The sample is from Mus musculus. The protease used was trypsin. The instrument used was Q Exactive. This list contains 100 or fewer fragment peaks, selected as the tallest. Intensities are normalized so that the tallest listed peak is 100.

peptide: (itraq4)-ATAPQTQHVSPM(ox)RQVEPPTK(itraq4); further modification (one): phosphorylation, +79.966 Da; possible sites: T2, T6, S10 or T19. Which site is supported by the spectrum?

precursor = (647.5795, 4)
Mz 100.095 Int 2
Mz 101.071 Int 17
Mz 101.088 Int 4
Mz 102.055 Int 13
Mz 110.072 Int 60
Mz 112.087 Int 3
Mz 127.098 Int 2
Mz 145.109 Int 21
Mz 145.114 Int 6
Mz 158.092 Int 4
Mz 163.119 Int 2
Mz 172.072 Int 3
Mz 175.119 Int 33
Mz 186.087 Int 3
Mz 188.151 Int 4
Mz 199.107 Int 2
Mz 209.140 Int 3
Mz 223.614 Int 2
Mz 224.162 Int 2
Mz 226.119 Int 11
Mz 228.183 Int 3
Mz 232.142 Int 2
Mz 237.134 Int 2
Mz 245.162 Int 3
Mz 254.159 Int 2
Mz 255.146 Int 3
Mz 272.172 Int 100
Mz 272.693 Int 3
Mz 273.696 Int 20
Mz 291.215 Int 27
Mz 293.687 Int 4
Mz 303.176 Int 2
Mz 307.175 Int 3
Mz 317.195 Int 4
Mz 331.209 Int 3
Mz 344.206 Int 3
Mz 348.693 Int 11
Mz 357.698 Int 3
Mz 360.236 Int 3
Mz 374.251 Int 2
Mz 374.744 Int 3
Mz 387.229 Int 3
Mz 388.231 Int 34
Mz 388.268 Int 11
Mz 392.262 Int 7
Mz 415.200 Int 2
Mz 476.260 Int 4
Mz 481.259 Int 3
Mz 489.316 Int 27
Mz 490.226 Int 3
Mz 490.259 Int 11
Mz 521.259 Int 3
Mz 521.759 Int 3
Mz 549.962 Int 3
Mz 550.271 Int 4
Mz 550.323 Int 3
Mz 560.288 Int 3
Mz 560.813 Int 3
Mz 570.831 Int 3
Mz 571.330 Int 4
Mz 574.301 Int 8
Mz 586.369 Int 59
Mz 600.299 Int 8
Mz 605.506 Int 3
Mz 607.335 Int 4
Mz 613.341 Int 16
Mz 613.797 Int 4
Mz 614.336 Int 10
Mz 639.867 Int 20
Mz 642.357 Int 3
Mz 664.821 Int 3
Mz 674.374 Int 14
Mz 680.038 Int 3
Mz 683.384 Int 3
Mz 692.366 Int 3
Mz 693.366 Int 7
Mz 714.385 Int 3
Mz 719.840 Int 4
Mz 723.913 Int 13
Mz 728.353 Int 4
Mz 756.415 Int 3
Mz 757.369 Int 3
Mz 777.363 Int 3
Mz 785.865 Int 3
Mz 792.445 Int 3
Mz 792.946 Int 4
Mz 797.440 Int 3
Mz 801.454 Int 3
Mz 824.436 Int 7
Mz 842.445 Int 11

Compatible with b8^2 at 490.259, b6 at 714.385 and b7 at 842.445: S10. Not compatible: T6. What is seen for b3 at 388.231, b8^2 at 490.259 and b5 at 613.341 fits S10 and does not fit T2. y2 at 392.262, y3 at 489.316 and y4 at 586.369 can be explained by S10 but not by T19. Site = S10; peptide = (itraq4)-ATAPQTQHVS(ph)PM(ox)RQVEPPTK(itraq4).

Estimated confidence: high, 99%
Annotation: immonium H at 110.072; y4 at 586.369; b3 at 388.231; y1 at 291.215; y3 at 489.316; intact tag at 145.109; immonium Q at 101.071; b5 at 613.341; immonium E at 102.055; b8^2 at 490.259; b7 at 842.445; y9-H2O^2 at 614.336; b10-H3PO4^2 at 574.301; b7-H2O at 824.436; y2 at 392.262; a1 at 188.151; y4^2 at 293.687; b2 at 317.195; b6 at 714.385; y3^2 at 245.162; a3 at 360.236; immonium R-NH3 at 112.087; int. PM(ox)RQVE at 757.369; y2-H2O at 374.251